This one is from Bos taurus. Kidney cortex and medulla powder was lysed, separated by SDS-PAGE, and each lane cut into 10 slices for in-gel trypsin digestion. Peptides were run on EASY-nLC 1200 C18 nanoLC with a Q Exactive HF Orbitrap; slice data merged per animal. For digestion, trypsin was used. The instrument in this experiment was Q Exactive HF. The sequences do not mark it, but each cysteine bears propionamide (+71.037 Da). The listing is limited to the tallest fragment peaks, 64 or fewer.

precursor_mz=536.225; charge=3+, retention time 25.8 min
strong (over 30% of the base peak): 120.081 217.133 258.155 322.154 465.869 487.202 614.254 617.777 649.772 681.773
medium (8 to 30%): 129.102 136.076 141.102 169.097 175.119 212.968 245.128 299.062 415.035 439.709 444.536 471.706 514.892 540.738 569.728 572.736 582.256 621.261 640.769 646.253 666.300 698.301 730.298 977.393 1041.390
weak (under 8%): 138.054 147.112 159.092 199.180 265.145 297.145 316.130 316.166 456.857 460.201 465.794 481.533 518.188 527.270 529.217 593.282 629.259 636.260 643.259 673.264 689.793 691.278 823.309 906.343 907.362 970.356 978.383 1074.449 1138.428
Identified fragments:
immonium F: 120.081
immonium Y: 136.076
y1: 175.119
a2: 217.133
b2: 245.128
y2-CH4SO: 258.155
y4-CH4SO²⁺: 265.145
y4²⁺: 297.145
int(PAM(+15.99)): 316.130
b3: 316.166
y2: 322.154
y7-CH4SO²⁺: 439.709
y7²⁺: 471.706
y12³⁺: 487.202
precursor-CH4SO³⁺: 514.892
int(PAM(+15.99)SD): 518.188
y8²⁺: 529.217
y9-CH4SO²⁺: 540.738
y9²⁺: 572.736
y4: 593.282
y10-CH4SO²⁺: 614.254
b11²⁺: 643.259
y10²⁺: 646.253
y11-CH4SO²⁺: 649.772
y11-NH3²⁺: 673.264
y11²⁺: 681.773
y5-NH3: 691.278
y12-CH4SO²⁺: 698.301
y12²⁺: 730.298
Best hit: FPAM(+15.99)SDAYDRDM(+15.99)R [almost certain]
PTMs: oxidation on M4 and oxidation on M12
Elemental formula: C66H99N19O24S2
Cleavages seen: 9 of 12
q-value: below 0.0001
Neutral mass: 1605.653 Da
Order taken from the database: A7-D9, R10-D11